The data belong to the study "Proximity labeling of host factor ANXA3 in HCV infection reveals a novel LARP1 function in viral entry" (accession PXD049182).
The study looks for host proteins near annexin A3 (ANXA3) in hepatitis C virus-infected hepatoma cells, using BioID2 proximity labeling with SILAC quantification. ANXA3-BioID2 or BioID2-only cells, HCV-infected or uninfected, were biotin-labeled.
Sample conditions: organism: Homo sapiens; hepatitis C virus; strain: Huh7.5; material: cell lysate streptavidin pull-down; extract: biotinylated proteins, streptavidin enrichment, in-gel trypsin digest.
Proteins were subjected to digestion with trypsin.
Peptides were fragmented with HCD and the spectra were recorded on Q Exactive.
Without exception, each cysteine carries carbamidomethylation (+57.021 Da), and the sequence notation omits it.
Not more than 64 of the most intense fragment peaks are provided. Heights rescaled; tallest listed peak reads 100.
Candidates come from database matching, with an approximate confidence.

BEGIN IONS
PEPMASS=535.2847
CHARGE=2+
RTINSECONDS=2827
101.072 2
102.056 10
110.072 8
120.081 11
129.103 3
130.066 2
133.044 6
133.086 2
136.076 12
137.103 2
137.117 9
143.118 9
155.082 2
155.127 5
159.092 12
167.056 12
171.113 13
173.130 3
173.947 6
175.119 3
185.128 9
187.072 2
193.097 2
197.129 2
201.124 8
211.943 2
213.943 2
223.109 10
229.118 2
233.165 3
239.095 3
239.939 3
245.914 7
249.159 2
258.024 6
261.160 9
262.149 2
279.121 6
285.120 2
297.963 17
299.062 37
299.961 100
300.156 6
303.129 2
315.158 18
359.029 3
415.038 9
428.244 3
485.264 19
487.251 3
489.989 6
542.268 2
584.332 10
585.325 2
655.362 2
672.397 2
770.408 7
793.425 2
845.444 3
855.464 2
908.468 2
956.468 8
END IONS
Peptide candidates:
#1 LGEWVGLCK(+8) | 99%
Elemental formula: C42[13C]6H76N10[15N]2O13S
Calculated monoisotopic mass: 1068.5518 Da
Intensity explained: 28%
Bonds covered: 8 of 8
From protein: Small ribosomal subunit protein eS12 (RPS12, P25398)
Residues: 85-93
Measured neutral mass: 1068.555 Da
Annotation: 155.127 y1; 315.158 y2; 428.244 y3; 485.264 y4; 584.332 y5; 770.408 y6; 956.468 y8; 171.113 b2; 300.156 b3; 137.117 y1-18; 143.118 a2; 102.056 imm. E; 133.044 imm. C(cam); 159.092 imm. W